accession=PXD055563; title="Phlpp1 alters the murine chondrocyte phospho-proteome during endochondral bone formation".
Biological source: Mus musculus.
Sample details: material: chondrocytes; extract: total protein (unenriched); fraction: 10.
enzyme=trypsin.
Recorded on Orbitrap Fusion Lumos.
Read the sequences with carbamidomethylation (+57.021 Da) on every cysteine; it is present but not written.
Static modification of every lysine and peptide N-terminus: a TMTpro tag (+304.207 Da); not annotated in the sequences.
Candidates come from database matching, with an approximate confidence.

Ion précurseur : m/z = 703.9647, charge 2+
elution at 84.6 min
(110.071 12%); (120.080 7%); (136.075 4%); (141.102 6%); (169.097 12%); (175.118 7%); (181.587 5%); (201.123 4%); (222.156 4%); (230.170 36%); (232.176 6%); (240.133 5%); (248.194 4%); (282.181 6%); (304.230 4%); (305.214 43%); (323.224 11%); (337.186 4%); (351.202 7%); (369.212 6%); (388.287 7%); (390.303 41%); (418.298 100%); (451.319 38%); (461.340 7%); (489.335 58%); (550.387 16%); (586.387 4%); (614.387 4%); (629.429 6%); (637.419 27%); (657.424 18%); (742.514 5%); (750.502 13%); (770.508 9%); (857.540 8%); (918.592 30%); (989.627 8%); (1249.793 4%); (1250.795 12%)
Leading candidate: LAPALSVK
How sure: near certain
Mods: only the fixed ones | Chemical formula: C53[13C]14H117N11[15N]4O16 | Error: -0.4 ppm | Bond coverage: 7 of 7 | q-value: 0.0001 | From protein: Transaldolase (Taldo1, Q93092) | Observed mass: 1405.915 Da
Fragment assignments: 141.102 (internal AP-CO) | 169.097 (internal AP) | 201.123 (internal LS) | 240.133 (internal APA) | 282.181 (internal PAL) | 305.214 (cleaved tag) | 369.212 (internal PALS) | 390.303 (a1) | 418.298 (b1) | 451.319 (y1) | 461.340 (a2) | 489.335 (b2) | 550.387 (y2) | 586.387 (b3) | 629.429 (a4) | 637.419 (y3) | 657.424 (b4) | 742.514 (a5) | 750.502 (y4) | 770.508 (b5) | 857.540 (b6) | 918.592 (y6) | 989.627 (y7)